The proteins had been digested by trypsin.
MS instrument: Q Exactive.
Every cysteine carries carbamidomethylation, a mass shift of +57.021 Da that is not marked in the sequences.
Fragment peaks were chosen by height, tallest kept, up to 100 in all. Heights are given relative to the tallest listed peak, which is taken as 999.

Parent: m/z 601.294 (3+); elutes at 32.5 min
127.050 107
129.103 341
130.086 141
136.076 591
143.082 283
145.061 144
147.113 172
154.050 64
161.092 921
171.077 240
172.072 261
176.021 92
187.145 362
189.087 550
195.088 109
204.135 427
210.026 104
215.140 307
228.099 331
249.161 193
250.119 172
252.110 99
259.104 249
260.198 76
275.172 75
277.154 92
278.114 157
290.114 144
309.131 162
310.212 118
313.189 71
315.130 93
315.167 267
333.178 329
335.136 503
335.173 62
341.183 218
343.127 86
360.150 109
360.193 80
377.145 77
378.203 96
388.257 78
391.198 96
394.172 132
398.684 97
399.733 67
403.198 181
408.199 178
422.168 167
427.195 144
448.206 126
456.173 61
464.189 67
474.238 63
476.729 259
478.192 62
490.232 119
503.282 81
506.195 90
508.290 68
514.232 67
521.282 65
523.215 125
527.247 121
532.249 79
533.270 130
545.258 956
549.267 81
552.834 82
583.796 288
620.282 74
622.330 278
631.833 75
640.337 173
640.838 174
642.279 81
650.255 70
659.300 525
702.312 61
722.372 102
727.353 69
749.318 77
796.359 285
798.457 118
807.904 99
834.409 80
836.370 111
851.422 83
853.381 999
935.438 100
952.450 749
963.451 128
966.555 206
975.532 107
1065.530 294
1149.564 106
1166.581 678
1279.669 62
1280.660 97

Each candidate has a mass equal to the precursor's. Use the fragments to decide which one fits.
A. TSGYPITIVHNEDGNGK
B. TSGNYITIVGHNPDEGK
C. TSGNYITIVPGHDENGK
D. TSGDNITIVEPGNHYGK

Answer: B
Counting the matched b and y ions gives 4 for A, 21 for B, 15 for C and 3 for D.

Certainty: 0.99
Explained peaks: 853.381 = y8; 545.258 = y5; 161.092 = a2; 952.450 = y9; 1166.581 = y11; 136.076 = imm. Y; 189.087 = b2; 659.300 = y6; 335.136 = int. GNY; 204.135 = y2; 187.145 = int. IT-CO; 129.103 = y1-H2O; 228.099 = b3-H2O; 333.178 = y3; 215.140 = int. IT; 1065.530 = y10; 583.796 = y11++; 796.359 = y7; 315.167 = y3-H2O; 172.072 = int. GN; 476.729 = y9++; 259.104 = int. SGN; 171.077 = b2-H2O; 249.161 = int. YI-CO; 408.199 = int. VGHN; 640.838 = y12++ M+1; 640.337 = y12++; 147.113 = y1; 250.119 = int. NY-CO; 422.168 = int. SGNY; 309.131 = int. GHN; 278.114 = int. NY; 145.061 = int. SG; 427.195 = y8++; 130.086 = y1-NH3; 533.270 = y10++; 448.206 = y4; 523.215 = b5; 527.247 = y5-H2O; 360.150 = b4; 195.088 = int. GH; 127.050 = int. SG-H2O; 1149.564 = y11-NH3; 252.110 = int. HN; 398.684 = y7++; 391.198 = int. NYI; 378.203 = int. YIT; 277.154 = int. YI; 506.195 = b5-NH3; 343.127 = b4-NH3; 642.279 = y6-NH3; 360.193 = int. YIT-H2O; 464.189 = int. HNPD; 1279.669 = y12; 456.173 = int. NPDE